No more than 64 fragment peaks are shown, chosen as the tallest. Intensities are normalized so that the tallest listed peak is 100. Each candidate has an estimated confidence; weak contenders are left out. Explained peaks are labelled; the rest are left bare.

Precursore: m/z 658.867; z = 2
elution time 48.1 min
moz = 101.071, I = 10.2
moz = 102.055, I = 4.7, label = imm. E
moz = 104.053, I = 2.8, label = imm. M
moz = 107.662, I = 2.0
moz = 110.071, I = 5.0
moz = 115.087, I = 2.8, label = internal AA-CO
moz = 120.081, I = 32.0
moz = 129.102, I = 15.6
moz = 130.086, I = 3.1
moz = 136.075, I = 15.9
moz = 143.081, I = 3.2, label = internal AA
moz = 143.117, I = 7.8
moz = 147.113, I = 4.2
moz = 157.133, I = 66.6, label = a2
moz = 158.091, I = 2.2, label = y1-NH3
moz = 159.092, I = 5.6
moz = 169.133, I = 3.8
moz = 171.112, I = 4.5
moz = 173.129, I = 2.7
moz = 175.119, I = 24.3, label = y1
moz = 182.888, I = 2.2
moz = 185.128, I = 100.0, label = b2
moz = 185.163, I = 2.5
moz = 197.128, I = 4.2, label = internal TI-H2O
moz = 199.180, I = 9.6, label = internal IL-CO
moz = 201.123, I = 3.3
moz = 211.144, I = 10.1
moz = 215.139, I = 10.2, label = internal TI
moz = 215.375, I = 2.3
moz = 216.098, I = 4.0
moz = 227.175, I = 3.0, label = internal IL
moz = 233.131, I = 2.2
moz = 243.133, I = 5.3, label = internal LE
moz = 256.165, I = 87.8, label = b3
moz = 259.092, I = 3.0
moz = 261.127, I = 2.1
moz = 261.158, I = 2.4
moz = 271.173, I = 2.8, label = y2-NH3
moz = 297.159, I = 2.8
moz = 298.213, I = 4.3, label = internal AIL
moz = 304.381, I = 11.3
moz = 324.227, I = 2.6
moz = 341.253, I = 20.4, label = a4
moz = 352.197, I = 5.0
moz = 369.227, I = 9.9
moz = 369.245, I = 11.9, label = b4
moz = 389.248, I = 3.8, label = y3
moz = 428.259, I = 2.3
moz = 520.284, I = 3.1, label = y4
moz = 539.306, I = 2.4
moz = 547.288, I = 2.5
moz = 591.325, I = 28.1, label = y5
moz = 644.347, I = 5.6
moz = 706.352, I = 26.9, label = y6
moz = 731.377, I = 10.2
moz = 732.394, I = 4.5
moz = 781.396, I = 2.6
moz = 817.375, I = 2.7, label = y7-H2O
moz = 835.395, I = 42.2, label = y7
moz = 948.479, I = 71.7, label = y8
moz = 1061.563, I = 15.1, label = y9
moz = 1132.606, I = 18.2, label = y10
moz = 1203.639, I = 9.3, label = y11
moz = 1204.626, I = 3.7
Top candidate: IAAILEDAMTIR (very high)
PTMs: none
Intensity explained: 73%
Backbone bonds with an ion: 10 of 11
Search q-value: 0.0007
From protein: Superoxide dismutase (PCOR1329_LOCUS57460, A0ABN9VJ71)
Residues: 54-65
Observed mass: 1315.719 Da

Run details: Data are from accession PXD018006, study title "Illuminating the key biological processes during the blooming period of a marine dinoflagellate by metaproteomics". Sample: Prorocentrum donghaiense. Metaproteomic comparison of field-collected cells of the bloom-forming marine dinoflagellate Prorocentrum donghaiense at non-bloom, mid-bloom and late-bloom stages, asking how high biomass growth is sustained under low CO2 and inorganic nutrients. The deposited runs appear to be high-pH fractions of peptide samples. Protein digestion was performed with trypsin. The measurements used Q Exactive HF as the mass spectrometer and HCD for fragmentation.